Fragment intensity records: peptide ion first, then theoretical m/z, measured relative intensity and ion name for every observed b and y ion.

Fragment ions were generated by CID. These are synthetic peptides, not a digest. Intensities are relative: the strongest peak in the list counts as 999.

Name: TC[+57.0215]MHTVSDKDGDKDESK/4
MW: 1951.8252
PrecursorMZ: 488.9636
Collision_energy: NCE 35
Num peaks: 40
234.145 402 y2
262.086 222 b2
265.596 42 b4(2+)
303.658 55 y5(2+)
316.120 42 b5(2+)
363.187 83 y3
365.654 42 b6(2+)
389.682 430 y7(2+)
393.126 55 b3
408.518 42 y11(3+)
409.170 14 b7(2+)
411.506 28 b11(3+)
441.541 14 y12(3+)
447.196 180 y8(2+)
449.848 14 b12(3+)
466.684 97 b8(2+)
475.223 153 y13(3+)
478.214 153 y4
511.243 153 y9(2+)
520.909 139 y14(3+)
530.185 97 b4
530.731 180 b9(2+)
564.590 999 y15(3+)
568.757 139 y10(2+)
573.903 444 b15(3+)
588.245 319 b10(2+)
602.914 153 b16(3+)
606.309 139 y5
612.273 833 y11(2+)
617.933 569 y16(3+)
631.233 55 b5
661.807 166 y12(2+)
674.269 55 b12(2+)
712.331 208 y13(2+)
721.336 83 y6
730.301 97 b6
738.316 14 b13(2+)
778.358 42 y7
780.860 28 y14(2+)
893.385 28 y8

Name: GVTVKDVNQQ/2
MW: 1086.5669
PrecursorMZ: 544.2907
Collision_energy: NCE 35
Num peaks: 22
157.097 20 b2
243.158 100 b5(2+)
258.145 280 b3
275.135 150 y2
300.671 20 b6(2+)
357.213 340 b4
366.188 20 y6(2+)
389.178 599 y3
407.227 20 b8(2+)
466.246 879 y8(2+)
471.256 260 b9(2+)
485.308 360 b5
488.246 60 y4
515.780 50 y9(2+)
600.335 70 b6
603.273 549 y5
699.404 839 b7
731.368 719 y6
813.446 490 b8
830.437 250 y7
931.484 290 y8
941.505 999 b9

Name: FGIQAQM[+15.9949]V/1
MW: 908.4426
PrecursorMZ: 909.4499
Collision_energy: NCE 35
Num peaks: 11
265.122 80 y2
318.181 40 b3
393.180 270 y3
446.240 230 b4
464.217 330 y4
517.277 310 b5
592.276 340 y5
645.336 879 b6
705.360 210 y6
762.381 40 y7
792.371 999 b7

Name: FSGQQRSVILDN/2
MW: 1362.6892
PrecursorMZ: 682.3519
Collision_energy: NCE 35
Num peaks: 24
235.108 10 b2
248.088 120 y2
361.172 220 y3
420.188 30 b4
445.728 30 b8(2+)
474.256 170 y4
502.270 170 b9(2+)
536.791 30 y9(2+)
548.246 30 b5
558.812 230 b10(2+)
565.302 40 y10(2+)
573.324 30 y5
608.818 40 y11(2+)
616.325 999 b11(2+)
660.356 340 y6
704.347 70 b6
791.379 40 b7
816.457 40 y7
890.448 400 b8
944.516 40 y8
1003.532 809 b9
1116.616 350 b10
1129.596 20 y10
1231.643 30 b11

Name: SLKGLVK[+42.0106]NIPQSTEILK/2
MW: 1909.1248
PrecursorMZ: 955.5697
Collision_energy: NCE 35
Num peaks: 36
373.281 30 y3
386.240 10 b4
441.774 20 b8(2+)
498.316 10 b9(2+)
499.324 60 b5
502.324 30 y4
598.392 100 b6
603.371 20 y5
610.872 20 b11(2+)
656.877 10 y11(2+)
690.403 60 y6
706.411 20 y12(2+)
762.953 10 y13(2+)
768.498 270 b7
769.433 130 b14(2+)
791.464 20 y14(2+)
818.462 10 y7
825.975 50 b15(2+)
855.512 220 y15(2+)
882.541 230 b8
912.054 40 y16(2+)
915.515 999 y8
995.625 480 b9
1028.599 619 y9
1092.678 20 b10
1142.642 509 y10
1220.736 20 b11
1307.768 40 b12
1312.747 360 y11
1408.816 10 b13
1411.816 180 y12
1524.900 30 y13
1537.858 50 b14
1581.921 140 y14
1650.943 40 b15
1764.027 20 b16

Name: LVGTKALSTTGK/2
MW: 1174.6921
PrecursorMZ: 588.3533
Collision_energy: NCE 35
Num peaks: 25
204.134 50 y2
213.160 100 b2
270.181 30 b3
305.182 60 y3
371.229 70 b4
403.243 60 y8(2+)
406.230 60 y4
453.766 40 y9(2+)
482.277 999 y10(2+)
493.262 230 y5
499.324 40 b5
515.301 20 b11(2+)
531.811 390 y11(2+)
570.361 500 b6
606.346 230 y6
677.383 619 y7
683.445 110 b7
770.477 50 b8
805.478 280 y8
871.525 40 b9
906.525 80 y9
963.547 709 y10
972.572 60 b10
1029.594 50 b11
1062.615 20 y11

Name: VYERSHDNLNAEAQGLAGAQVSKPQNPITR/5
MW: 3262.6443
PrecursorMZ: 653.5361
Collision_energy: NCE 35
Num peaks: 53
243.655 10 y4(2+)
413.233 60 y7(2+)
423.242 50 y11(3+)
446.921 40 y12(3+)
465.928 70 y13(3+)
477.280 240 y8(2+)
486.303 40 y4
489.607 120 y14(3+)
501.225 30 b8(2+)
520.796 909 y9(2+)
527.302 20 y15(3+)
543.253 30 b14(3+)
546.309 40 y16(3+)
548.283 10 b4
557.767 20 b9(2+)
562.261 370 b15(3+)
570.330 490 y10(2+)
588.995 20 y17(3+)
600.346 380 y5
612.674 20 y18(3+)
614.789 30 b10(2+)
623.634 509 b17(3+)
634.359 619 y11(2+)
635.315 160 b5
642.642 170 b18(3+)
666.321 120 b19(3+)
669.878 180 y12(2+)
698.389 999 y13(2+)
709.007 160 b20(3+)
714.829 110 b12(2+)
717.382 10 y21(3+)
733.907 569 y14(2+)
742.030 460 b21(3+)
750.347 80 b13(2+)
771.040 220 b22(3+)
772.374 60 b6
790.449 50 y15(2+)
793.091 20 y23(3+)
813.739 30 b23(3+)
814.377 220 b14(2+)
818.960 130 y16(2+)
825.458 80 y7
842.887 829 b15(2+)
846.089 10 b24(3+)
882.989 20 y17(2+)
888.776 10 b25(3+)
899.429 430 b16(2+)
926.790 20 b26(3+)
934.948 260 b17(2+)
963.459 260 b18(2+)
998.977 70 b19(2+)
1063.006 140 b20(2+)
1112.541 20 b21(2+)

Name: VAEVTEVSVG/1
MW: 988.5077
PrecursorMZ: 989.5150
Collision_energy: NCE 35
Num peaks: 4
629.314 272 b6
728.383 726 b7
815.415 333 b8
914.483 999 b9

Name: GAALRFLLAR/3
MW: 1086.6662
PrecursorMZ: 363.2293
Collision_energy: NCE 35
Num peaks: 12
129.066 70 b2
175.119 20 y1
200.103 20 b3
246.156 30 y2
308.682 20 b6(2+)
359.240 40 y3
388.250 40 y6(2+)
421.766 30 b8(2+)
444.793 90 y7(2+)
469.288 30 b5
480.311 999 y8(2+)
616.357 20 b6

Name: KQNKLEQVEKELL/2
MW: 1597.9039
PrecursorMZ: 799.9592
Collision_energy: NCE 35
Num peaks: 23
371.204 30 b3
484.780 10 b8(2+)
499.299 30 b4
502.324 60 y4
549.301 20 b9(2+)
612.383 30 b5
613.349 130 b10(2+)
614.861 10 y10(2+)
631.366 40 y5
677.870 300 b11(2+)
730.435 30 y6
734.412 999 b12(2+)
735.912 60 y12(2+)
741.425 70 b6
858.493 20 y7
869.484 40 b7
968.552 120 b8
987.536 30 y8
1097.595 140 b9
1100.620 30 y9
1225.690 40 b10
1228.715 20 y10
1342.758 30 y11

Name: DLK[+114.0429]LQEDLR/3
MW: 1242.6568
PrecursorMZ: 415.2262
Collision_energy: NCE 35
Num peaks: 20
175.119 70 y1
202.119 30 y3(2+)
229.118 170 b2
236.132 20 b3(2+)
266.640 20 y4(2+)
288.203 140 y2
292.674 50 b4(2+)
330.669 120 y5(2+)
356.703 170 b5(2+)
387.211 230 y6(2+)
403.230 220 y3
471.256 190 b3
478.738 30 b7(2+)
508.280 999 y7(2+)
532.273 340 y4
564.822 10 y8(2+)
584.340 80 b4
660.331 60 y5
712.399 20 b5
773.415 20 y6